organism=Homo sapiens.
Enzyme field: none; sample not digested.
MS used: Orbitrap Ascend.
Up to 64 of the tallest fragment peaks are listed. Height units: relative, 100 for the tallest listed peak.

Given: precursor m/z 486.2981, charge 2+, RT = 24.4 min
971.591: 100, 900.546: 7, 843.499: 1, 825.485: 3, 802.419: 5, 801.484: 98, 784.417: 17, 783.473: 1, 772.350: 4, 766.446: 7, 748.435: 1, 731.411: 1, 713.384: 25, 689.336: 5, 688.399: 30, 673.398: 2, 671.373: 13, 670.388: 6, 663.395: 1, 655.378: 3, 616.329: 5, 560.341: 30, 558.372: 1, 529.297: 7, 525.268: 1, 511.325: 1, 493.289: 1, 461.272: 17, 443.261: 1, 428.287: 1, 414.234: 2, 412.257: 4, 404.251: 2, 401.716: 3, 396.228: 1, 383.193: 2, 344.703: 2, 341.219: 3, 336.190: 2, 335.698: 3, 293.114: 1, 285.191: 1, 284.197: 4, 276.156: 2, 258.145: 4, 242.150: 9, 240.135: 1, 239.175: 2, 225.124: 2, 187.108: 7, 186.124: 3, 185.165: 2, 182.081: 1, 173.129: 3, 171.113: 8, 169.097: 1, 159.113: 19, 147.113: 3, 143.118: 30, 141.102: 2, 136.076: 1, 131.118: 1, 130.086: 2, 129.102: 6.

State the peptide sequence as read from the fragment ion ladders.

The 2+ precursor ion, m/z 486.2981, has neutral mass 970.582 Da.

Reading from the C-terminal end, the y series starts at water plus a proton (19.018):
y1 147.113: +128.095 = K
y2 276.156: +129.043 = E
y3 404.251: +128.095 = K
y4 461.272: +57.021 = G
y5 560.341: +99.069 = V
y6 688.399: +128.058 = Q
y7 801.484: +113.085 = L/I
y8 900.546: +99.062 = V
How far from the last y ion to MH+? 71.04 = A

We read the b series from the N-terminus, starting from a proton (1.007):
b2 171.113: +170.106 = a gap that could be A + V, or G + L/I
b3 284.197: +113.084 = L/I
b4 412.257: +128.060 = Q
b5 511.325: +99.068 = V
b ion 825.485: +314.160 = a gap that could be K + W
Remaining mass between the last b ion and MH+ - H2O: 128.09 = K

We match the spectrum to AVIQVGKEK, calculated mass 970.581 Da. The mass differences alone cannot distinguish L from I.

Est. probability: 99%
Annotated peaks: y1-H2O = 129.102, y1-NH3 = 130.086, a2 = 143.118, y1 = 147.113, b2 = 171.113, int(GK) = 186.124, int(IQ) = 242.150, y2-H2O = 258.145, y2 = 276.156, b3 = 284.197, int(VGK) = 285.191, y6-H2O++ = 335.698, y6-NH3++ = 336.190, y6++ = 344.703, y3 = 404.251, b4 = 412.257, int(VGKE) = 414.234, y4-H2O = 443.261, y4 = 461.272, b5 = 511.325, y5 = 560.341, y6-H2O = 670.388, y6-NH3 = 671.373, y6 = 688.399, y7-H2O = 783.473, y7 = 801.484, b8 = 825.485, y8 = 900.546, prec = 971.591
Likely also present: AVLGKGHQY (2+, m/z 486.77): y1 = 182.081, b4 = 341.219, b7 = 663.395, y6 = 689.336, y7 = 802.419